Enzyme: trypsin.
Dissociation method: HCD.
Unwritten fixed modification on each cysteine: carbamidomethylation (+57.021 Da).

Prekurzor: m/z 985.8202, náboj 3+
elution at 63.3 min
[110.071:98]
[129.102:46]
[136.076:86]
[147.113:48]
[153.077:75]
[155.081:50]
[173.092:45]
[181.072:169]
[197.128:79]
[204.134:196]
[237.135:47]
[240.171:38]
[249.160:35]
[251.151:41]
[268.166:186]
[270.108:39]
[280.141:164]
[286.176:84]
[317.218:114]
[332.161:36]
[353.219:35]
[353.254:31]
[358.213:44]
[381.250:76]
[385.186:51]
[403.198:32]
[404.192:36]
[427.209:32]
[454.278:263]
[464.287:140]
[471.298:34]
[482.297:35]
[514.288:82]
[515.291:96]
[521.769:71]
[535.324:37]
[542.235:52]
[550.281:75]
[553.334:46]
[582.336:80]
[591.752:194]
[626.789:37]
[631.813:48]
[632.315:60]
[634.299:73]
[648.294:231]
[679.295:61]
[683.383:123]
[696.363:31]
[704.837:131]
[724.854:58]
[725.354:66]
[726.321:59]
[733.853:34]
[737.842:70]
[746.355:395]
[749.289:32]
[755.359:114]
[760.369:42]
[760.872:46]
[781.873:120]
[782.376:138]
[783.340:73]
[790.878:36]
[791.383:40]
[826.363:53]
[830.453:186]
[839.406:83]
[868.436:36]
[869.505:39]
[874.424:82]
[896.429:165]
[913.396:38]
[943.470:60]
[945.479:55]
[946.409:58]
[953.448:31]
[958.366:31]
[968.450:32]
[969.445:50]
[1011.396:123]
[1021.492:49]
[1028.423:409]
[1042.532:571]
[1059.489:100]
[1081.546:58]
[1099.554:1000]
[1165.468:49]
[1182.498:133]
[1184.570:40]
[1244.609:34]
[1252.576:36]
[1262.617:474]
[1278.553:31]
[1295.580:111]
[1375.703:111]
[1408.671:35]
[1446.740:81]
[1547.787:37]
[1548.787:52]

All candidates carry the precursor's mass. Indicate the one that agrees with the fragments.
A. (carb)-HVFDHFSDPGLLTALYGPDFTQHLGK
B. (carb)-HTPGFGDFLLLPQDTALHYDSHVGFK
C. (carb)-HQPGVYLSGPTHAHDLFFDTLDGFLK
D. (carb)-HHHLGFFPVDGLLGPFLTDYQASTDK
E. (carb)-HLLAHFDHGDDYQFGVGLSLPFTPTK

A, peptide (carb)-HVFDHFSDPGLLTALYGPDFTQHLGK. b and y ion matches: 33 for A, 3 for B, 4 for C, 2 for D and 2 for E.

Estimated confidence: near certain
Fragment ions: y10 1099.554 | y9 1042.532 | y11 1262.617 | b8 1028.423 | b13-18^2+ 746.355 | y4 454.278 | b11^2+ 648.294 | y2 204.134 | b10^2+ 591.752 | PGL internal 268.166 | y7 830.453 | b1 181.072 | b2 280.141 | b14-18^2+ isotope 782.376 | b10 1182.498 | b12^2+ 704.837 | y6 683.383 | b14-18^2+ 781.873 | y3 317.218 | b13^2+ 755.359 | y12 1375.703 | b11 1295.580 | imm(H) 110.071 | imm(Y) 136.076 | LTA internal 286.176 | y13 1446.740 | y5 582.336 | PGLL internal 381.250 | y10^2+ 550.281 | a1 153.077 | y9^2+ 521.769 | b5 679.295 | y11^2+ isotope 632.315 | PDFTQH internal 726.321 | y10-18 1081.546 | y8 945.479 | b6 826.363 | b4 542.235 | y14 isotope 1548.787 | PG internal 155.081 | y1 147.113 | y11^2+ 631.813 | y1-18 129.102 | PGLLTA internal 553.334 | TA internal 173.092 | HL internal 251.151 | b14^2+ isotope 791.383 | DPG internal 270.108 | b7 913.396 | y14 1547.787 | b14^2+ 790.878 | PGLLT internal 482.297 | b12 1408.671 | y11-18 1244.609 | b3 427.209